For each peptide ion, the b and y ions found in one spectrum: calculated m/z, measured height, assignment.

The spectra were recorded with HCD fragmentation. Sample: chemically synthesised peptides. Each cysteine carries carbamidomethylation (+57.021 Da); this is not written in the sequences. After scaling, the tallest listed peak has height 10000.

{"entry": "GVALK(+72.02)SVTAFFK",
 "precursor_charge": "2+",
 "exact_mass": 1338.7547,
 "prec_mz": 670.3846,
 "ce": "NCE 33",
 "peaks": [[799.435, 10000, "y7"], [228.134, 7007, "b3"], [999.551, 6934, "y8"], [157.097, 4729, "b2"], [613.334, 2690, "y5"], [1112.635, 2463, "y9"], [294.181, 2437, "y2"], [1183.672, 2042, "y10"], [441.250, 1884, "y3"], [712.403, 1881, "y6"], [512.287, 1517, "y4"], [500.279, 1268, "y8²⁺"], [147.113, 1091, "y1"], [341.218, 990, "b4"], [556.821, 707, "y9²⁺"], [541.334, 348, "b5"], [727.435, 163, "b7"]]}

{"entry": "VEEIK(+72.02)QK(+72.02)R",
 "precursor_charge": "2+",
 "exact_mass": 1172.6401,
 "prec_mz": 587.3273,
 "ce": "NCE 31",
 "peaks": [[945.536, 10000, "y6"], [229.118, 9751, "b2"], [703.410, 7964, "y4"], [175.119, 5503, "y1"], [503.294, 4807, "y3"], [816.494, 4602, "y5"], [358.161, 3647, "b3"], [1074.579, 2150, "y7"], [471.245, 1816, "b4"], [375.235, 1489, "y2"], [352.208, 1080, "y4²⁺"], [408.751, 789, "y5²⁺"], [537.793, 599, "y7²⁺"], [799.420, 173, "b6"], [473.272, 147, "y6²⁺"], [671.361, 102, "b5"]]}

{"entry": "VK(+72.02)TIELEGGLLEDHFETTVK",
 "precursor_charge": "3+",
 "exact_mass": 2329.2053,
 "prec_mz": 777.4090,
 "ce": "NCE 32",
 "peaks": [[147.113, 10000, "y1"], [300.192, 7451, "b2"], [401.239, 5537, "b3"], [1218.600, 5156, "y10"], [609.804, 3623, "y10²⁺"], [201.123, 3533, "b3²⁺"], [246.181, 2932, "y2"], [976.473, 2878, "y8"], [861.446, 2588, "y7"], [992.499, 2510, "b17²⁺"], [1105.516, 2194, "y9"], [756.450, 2106, "b6"], [723.367, 2025, "y13²⁺"], [643.366, 1780, "b5"], [1445.727, 1768, "y13"], [908.952, 1729, "y16²⁺"], [724.388, 1538, "y6"], [844.430, 1249, "y15²⁺"], [1331.684, 1164, "y11"], [1574.770, 1141, "y14"], [347.229, 1075, "y3"], [787.888, 1004, "y14²⁺"], [500.271, 997, "b9²⁺"], [877.454, 994, "b15²⁺"], [965.494, 898, "y17²⁺"], [448.277, 780, "y4"], [1388.706, 764, "y12"], [378.729, 728, "b6²⁺"], [322.187, 688, "b5²⁺"], [443.250, 592, "b7²⁺"], [1687.854, 533, "y15"], [577.319, 492, "y5"], [885.493, 491, "b7"], [694.856, 351, "y12²⁺"], [1816.896, 340, "y16"], [677.877, 139, "b12²⁺"]]}

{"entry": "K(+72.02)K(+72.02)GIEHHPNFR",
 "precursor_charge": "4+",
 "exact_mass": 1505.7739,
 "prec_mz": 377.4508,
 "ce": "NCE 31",
 "peaks": [[267.145, 10000, "y4²⁺"], [533.283, 7280, "y4"], [436.227, 6509, "y10³⁺"], [436.230, 6509, "y3"], [322.187, 3323, "y2"], [175.119, 3228, "y1"], [335.675, 3191, "y5²⁺"], [458.261, 3091, "b3"], [404.204, 2812, "y6²⁺"], [670.342, 2273, "y5"], [837.446, 2211, "b6"], [401.239, 2004, "b2"], [468.725, 1493, "y7²⁺"], [201.123, 711, "b2²⁺"], [525.267, 707, "y8²⁺"], [700.388, 670, "b5"], [553.778, 667, "y9²⁺"], [325.507, 659, "b7³⁺"], [571.345, 540, "b4"], [487.756, 514, "b7²⁺"], [395.872, 484, "b9³⁺"], [269.805, 349, "y6³⁺"], [229.634, 249, "b3²⁺"], [369.521, 145, "y9³⁺"], [161.597, 144, "y2²⁺"], [312.819, 114, "y7³⁺"], [357.858, 91, "b8³⁺"], [936.443, 35, "y7"], [807.401, 25, "y6"]]}

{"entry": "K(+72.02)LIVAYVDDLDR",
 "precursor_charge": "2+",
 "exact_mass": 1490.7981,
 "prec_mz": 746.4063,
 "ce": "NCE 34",
 "peaks": [[1065.521, 10000, "y9"], [1178.605, 9487, "y10"], [966.453, 8984, "y8"], [314.207, 7349, "b2"], [427.292, 5547, "b3"], [895.416, 4697, "y7"], [175.119, 3569, "y1"], [518.257, 2412, "y4"], [403.230, 2234, "y3"], [732.352, 1633, "y6"], [1291.689, 1471, "y11"], [633.284, 1229, "y5"], [526.360, 389, "b4"], [290.146, 229, "y2"], [597.397, 119, "b5"]]}

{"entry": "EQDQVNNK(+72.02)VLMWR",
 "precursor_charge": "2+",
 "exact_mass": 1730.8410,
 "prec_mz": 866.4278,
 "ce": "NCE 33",
 "peaks": [[1132.593, 10000, "y8"], [605.323, 5410, "y4"], [492.239, 4761, "y3"], [361.198, 3706, "y2"], [1231.662, 3706, "y9"], [175.119, 3093, "y1"], [704.391, 2952, "y5"], [1018.550, 2805, "y7"], [1474.747, 2024, "y11"], [904.507, 1910, "y6"], [1359.720, 1080, "y10"], [258.108, 1013, "b2"], [501.194, 551, "b4"], [600.262, 354, "b5"], [373.135, 262, "b3"], [1028.464, 193, "b8"], [714.305, 112, "b6"]]}

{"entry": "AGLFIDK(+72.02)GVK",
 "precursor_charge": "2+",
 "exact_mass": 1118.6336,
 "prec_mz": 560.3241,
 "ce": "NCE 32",
 "peaks": [[878.498, 10000, "y7"], [242.150, 7407, "b3"], [731.430, 6685, "y6"], [618.346, 6357, "y5"], [147.113, 5308, "y1"], [503.319, 2542, "y4"], [303.203, 1910, "y3"], [874.467, 1466, "b8"], [129.066, 1428, "b2"], [389.218, 732, "b4"], [439.753, 673, "y7²⁺"], [502.302, 562, "b5"], [496.295, 533, "y8²⁺"], [1048.604, 533, "y9"], [246.181, 526, "y2"], [409.226, 519, "b7²⁺"], [991.582, 409, "y8"], [973.535, 126, "b9"], [366.219, 105, "y6²⁺"]]}

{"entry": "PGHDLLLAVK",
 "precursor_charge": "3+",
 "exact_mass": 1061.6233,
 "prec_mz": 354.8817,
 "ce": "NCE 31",
 "peaks": [[520.251, 10000, "b5"], [430.302, 8521, "y4"], [147.113, 8237, "y1"], [407.167, 8193, "b4"], [246.181, 6401, "y2"], [317.218, 5366, "y3"], [543.386, 2306, "y5"], [204.087, 2169, "b4²⁺"], [260.629, 2169, "b5²⁺"], [633.336, 2147, "b6"], [155.081, 1700, "b2"], [292.140, 1368, "b3"], [483.293, 1301, "y9²⁺"], [215.655, 1163, "y4²⁺"], [146.574, 956, "b3²⁺"], [317.171, 922, "b6²⁺"], [159.113, 614, "y3²⁺"], [817.457, 450, "b8"], [746.420, 441, "b7"], [272.197, 140, "y5²⁺"], [771.497, 113, "y7"], [656.471, 78, "y6"]]}

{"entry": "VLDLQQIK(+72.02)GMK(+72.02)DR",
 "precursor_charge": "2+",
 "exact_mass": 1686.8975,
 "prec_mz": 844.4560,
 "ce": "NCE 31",
 "peaks": [[328.187, 10000, "b3"], [678.324, 9600, "y5"], [878.440, 9111, "y6"], [1119.583, 6885, "y8"], [991.524, 4575, "y7"], [1247.641, 4177, "y9"], [175.119, 3889, "y1"], [213.160, 3862, "b2"], [1475.752, 2546, "y11"], [441.271, 2048, "b4"], [697.388, 1875, "b6"], [290.146, 1392, "y2"], [490.262, 1283, "y3"], [621.302, 1000, "y4"], [810.472, 656, "b7"], [560.295, 458, "y8²⁺"], [569.329, 389, "b5"], [1360.725, 366, "y10"], [738.380, 290, "y11²⁺"], [624.324, 276, "y9²⁺"], [1067.609, 202, "b9"], [534.308, 149, "b9²⁺"], [1198.650, 58, "b10"], [439.724, 53, "y6²⁺"], [1010.588, 26, "b8"]]}

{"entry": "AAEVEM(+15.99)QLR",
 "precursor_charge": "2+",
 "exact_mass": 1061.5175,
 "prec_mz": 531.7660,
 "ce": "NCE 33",
 "peaks": [[175.119, 10000, "y1"], [692.340, 8223, "y5"], [563.297, 3894, "y4"], [416.262, 2463, "y3"], [791.408, 2280, "y6"], [143.081, 2188, "b2"], [272.124, 1727, "b3"], [288.203, 1492, "y2"], [371.193, 1139, "b4"], [920.451, 1015, "y7"], [346.673, 592, "y5²⁺"], [496.247, 544, "y8²⁺"]]}

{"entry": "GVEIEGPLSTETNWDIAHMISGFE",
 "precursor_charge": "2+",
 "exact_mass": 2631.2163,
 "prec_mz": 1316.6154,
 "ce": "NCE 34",
 "peaks": [[286.140, 10000, "b3"], [157.097, 8086, "b2"], [820.366, 3752, "y7"], [891.403, 1847, "y8"], [399.224, 1620, "b4"], [1004.487, 1139, "y9"], [1119.514, 1108, "y10"], [1520.684, 1039, "y13"], [295.129, 953, "y2"], [1305.593, 934, "y11"], [1750.774, 854, "y15"], [439.182, 814, "y4"], [1837.806, 806, "y16"], [528.266, 743, "b5"], [1419.636, 738, "y12"], [1649.726, 667, "y14"], [585.288, 656, "b6"], [682.341, 594, "b7"], [148.060, 588, "y1"], [552.266, 560, "y5"], [352.150, 545, "y3"], [882.457, 243, "b9"], [795.425, 208, "b8"]]}

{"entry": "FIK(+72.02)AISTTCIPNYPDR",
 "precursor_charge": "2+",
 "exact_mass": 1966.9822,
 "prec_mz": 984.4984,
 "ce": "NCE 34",
 "peaks": [[761.358, 10000, "y6"], [461.276, 5645, "b3"], [532.313, 4312, "b4"], [175.119, 3909, "y1"], [387.199, 3018, "y3"], [874.442, 1229, "y7"], [261.160, 1106, "b2"], [550.262, 766, "y4"], [645.397, 677, "b5"], [664.305, 427, "y5"], [290.146, 283, "y2"]]}

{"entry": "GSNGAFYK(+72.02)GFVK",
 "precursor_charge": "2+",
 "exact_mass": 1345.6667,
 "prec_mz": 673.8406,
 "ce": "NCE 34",
 "peaks": [[147.113, 10000, "y1"], [650.387, 2295, "y5"], [450.271, 2294, "y4"], [813.451, 2030, "y6"], [246.181, 1747, "y2"], [960.519, 1722, "y7"], [1031.556, 1639, "y8"], [145.061, 1490, "b2"], [393.250, 1072, "y3"]]}

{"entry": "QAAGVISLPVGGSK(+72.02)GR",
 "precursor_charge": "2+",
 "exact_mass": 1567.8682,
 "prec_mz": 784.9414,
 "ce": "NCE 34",
 "peaks": [[829.453, 10000, "y8"], [175.119, 7290, "y1"], [1029.569, 4155, "y10"], [200.103, 3003, "b2"], [732.400, 2759, "y7"], [1142.653, 2056, "y11"], [271.140, 1649, "b3"], [633.331, 1479, "y6"]]}